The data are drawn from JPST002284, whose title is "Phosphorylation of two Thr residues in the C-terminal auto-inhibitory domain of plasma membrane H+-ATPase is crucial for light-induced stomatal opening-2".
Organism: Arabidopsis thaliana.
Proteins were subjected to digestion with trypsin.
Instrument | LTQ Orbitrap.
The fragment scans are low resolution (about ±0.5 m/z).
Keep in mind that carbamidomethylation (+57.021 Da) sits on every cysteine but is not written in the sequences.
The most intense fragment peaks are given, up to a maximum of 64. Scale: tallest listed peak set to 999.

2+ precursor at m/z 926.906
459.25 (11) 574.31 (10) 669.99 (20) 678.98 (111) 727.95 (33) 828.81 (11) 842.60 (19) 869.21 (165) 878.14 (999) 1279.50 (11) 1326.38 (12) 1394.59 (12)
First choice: VIADKPS[Phospho]DEEDDRQR (confidence 90%)
PTMs: phosphorylation on S7
Chemical formula: C71H118N23O33P
Theoretical neutral mass: 1851.8000 Da
Explained intensity: 84%
Bonds covered: 3 of 14
Measured neutral mass: 1851.797 Da
What each peak is: prec-H3PO4 2+ = 878.14 | y11-H3PO4 2+ = 678.98 | y11 2+ = 727.95 | b12 = 1394.59 | y3 = 459.25 | b11 = 1279.50 | y4 = 574.31